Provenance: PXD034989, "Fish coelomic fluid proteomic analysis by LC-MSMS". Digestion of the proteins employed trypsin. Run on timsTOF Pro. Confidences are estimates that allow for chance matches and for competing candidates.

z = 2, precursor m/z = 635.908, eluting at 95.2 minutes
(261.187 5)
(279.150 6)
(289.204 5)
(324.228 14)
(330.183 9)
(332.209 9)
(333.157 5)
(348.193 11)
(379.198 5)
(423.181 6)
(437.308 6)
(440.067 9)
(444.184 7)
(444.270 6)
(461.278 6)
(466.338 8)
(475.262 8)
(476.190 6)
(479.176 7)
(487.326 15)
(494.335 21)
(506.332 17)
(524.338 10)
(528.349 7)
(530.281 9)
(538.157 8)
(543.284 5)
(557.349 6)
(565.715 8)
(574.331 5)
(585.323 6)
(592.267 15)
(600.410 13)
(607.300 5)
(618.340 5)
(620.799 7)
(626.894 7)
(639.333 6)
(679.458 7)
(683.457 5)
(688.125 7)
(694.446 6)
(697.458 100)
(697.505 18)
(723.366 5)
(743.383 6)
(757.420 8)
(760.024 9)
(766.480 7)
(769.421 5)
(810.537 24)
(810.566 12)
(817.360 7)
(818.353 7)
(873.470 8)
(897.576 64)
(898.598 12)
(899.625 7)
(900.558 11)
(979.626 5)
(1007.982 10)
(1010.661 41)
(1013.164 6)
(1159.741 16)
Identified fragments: 324.228 -> internal-LPL, 330.183 -> internal-FIS-H2O, 348.193 -> internal-FIS, 437.308 -> internal-LPLL, 461.278 -> b(4), 487.326 -> y(5), 494.335 -> internal-PLLLG, 600.410 -> y(6), 626.894 -> precursor-H2O++, 697.458 -> y(7), 766.480 -> b(7)-H2O, 810.537 -> y(8), 897.576 -> b(8), 1010.661 -> b(9)
Likeliest peptide: IFISLPLLLGGK
Estimated confidence: 0.99
Monoisotopic mass: 1269.8060 Da; Intensity explained: 46%; Bonds covered: 6 of 11; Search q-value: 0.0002; Measured neutral mass: 1269.801 Da; Residues the ladder does not order: I1-S4, G10-K12